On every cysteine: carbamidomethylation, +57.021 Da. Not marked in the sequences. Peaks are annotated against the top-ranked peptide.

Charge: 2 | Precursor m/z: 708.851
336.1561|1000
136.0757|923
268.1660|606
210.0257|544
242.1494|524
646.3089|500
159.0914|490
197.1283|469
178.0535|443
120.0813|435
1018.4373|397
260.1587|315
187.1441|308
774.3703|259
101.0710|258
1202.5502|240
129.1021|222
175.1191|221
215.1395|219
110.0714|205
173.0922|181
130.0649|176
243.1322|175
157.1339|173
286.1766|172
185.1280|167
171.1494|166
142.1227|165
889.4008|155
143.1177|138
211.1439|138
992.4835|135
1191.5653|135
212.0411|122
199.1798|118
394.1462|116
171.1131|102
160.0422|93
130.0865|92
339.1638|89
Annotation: 175.12 is y1, 646.31 is y5, 774.37 is y6, 889.40 is y7, 1018.44 is y8, 1202.55 is y10, 215.14 is b2, 286.18 is b3, 197.13 is b2-18, 268.17 is b3-18, 187.14 is a2, 101.07 is Imm-Q, 159.09 is Imm-W
Matches: {"ITALEDQPWGMR": 0.99}
Explained intensity: 38%
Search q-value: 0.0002

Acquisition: enzyme=trypsin. Source instrument: Orbitrap Fusion. Fragments with a clear isotope pattern were recalculated as singly charged ions.